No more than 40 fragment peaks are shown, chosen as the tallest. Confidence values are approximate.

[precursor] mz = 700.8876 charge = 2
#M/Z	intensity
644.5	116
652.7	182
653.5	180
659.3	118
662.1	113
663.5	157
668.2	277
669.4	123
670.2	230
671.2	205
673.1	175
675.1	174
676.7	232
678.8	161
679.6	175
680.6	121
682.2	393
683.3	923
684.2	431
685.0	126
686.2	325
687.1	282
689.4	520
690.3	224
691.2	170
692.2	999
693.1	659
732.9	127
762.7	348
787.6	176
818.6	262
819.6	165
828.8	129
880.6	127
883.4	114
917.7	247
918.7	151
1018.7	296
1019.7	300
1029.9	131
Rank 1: IGVITVEDSDKPK (99%)
Error: +3.4 ppm
Intensity explained: 29%
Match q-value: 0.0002
Protein: alpha,alpha-trehalose-phosphate synthase (UDP-forming) (TPS4, D8T0H9)
Organism: Selaginella moellendorffii
Precursor neutral mass: 1399.761 Da
Order taken from the database: I1-I4, D8-D10, K11-K13
Peaks accounted for: prec-H2O^2 692.2 | y6 689.4 | y9 1018.7 | y7 818.6 | y8 917.7 | y6 isotope 690.3 | y7 isotope 819.6 | y8 isotope 918.7 | b10 1029.9

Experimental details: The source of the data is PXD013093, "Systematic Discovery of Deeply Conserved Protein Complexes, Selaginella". Sample organism: Selaginella moellendorffii. Sample conditions: run type: fraction series; material: green tissue; extract: native protein extract, size exclusion chromatography; fraction: SEC fraction 05. Digestion: trypsin. Mass spectrometer: Orbitrap Fusion Lumos. Expect fragment mass errors of up to 0.5 m/z.